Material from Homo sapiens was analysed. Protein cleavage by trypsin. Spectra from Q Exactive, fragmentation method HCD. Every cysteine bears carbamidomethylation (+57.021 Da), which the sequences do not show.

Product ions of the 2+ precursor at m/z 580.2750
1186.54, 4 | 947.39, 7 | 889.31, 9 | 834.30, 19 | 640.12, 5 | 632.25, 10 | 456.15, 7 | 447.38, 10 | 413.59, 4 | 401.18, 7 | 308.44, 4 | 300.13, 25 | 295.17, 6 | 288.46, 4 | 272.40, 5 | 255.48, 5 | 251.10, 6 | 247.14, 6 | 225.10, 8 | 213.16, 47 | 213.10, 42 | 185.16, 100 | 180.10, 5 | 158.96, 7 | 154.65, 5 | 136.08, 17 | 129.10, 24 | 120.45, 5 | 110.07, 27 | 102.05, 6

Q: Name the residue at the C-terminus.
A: That is glycine (G).

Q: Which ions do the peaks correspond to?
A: {"110.07": "imm H", "185.16": "a2+", "213.10": "y2+", "213.16": "b2+", "225.10": "internal-SH", "300.13": "y3+", "401.18": "y4+", "632.25": "y6+", "834.30": "y8+", "947.39": "y9+"}

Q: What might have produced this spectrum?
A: LVLSDCATSHG
Conf.: firm, 99%
Close rivals: none in contention